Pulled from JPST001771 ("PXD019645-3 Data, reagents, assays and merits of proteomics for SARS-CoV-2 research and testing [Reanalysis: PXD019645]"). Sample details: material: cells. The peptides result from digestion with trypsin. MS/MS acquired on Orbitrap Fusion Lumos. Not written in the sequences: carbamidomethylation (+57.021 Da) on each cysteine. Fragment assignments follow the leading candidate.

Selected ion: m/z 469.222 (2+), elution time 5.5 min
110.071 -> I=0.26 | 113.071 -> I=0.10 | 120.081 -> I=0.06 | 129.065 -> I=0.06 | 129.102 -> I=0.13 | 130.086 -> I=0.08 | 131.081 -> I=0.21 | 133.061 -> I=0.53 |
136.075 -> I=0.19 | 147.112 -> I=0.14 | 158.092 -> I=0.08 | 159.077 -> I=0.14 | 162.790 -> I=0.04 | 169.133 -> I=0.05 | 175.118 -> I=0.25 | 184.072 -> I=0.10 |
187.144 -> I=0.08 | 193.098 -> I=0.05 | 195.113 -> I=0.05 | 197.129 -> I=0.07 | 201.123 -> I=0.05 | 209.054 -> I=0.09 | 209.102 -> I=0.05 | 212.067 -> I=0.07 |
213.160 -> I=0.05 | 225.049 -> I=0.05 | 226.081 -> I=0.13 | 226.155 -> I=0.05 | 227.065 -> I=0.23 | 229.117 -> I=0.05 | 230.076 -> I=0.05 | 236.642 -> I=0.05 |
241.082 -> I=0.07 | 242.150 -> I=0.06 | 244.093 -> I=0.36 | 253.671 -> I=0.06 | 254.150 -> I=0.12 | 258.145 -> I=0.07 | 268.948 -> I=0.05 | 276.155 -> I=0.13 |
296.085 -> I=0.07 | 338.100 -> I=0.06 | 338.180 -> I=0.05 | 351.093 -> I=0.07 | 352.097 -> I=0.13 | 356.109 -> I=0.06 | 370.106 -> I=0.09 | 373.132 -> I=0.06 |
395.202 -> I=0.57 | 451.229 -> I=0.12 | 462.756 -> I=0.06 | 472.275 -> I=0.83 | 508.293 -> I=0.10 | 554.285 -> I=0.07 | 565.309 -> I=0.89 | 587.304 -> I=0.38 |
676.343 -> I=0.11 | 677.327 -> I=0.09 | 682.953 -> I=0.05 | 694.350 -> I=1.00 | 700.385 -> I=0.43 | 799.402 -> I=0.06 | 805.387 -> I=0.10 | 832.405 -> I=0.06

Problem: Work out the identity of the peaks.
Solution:
175.118,y(1)
338.180,y(2)
395.202,y(3)
508.293,y(4)
565.309,y(5)
694.350,y(6)
244.093,b(2)
373.132,b(3)
158.092,y(1)-NH3
676.343,y(6)-H2O
677.327,y(6)-NH3
805.387,y(7)-NH3
226.081,b(2)-H2O
227.065,b(2)-NH3
356.109,b(3)-NH3
136.075,imm. Y

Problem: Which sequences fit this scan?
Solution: DQEGLGYR
Est. probability: 99%
Alternative assignments: nothing close

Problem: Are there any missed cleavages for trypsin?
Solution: No missed cleavages.

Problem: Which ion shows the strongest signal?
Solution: The ion y(6) accounts for m/z 694.350: the last 6 residues (EGLGYR), charge 1+.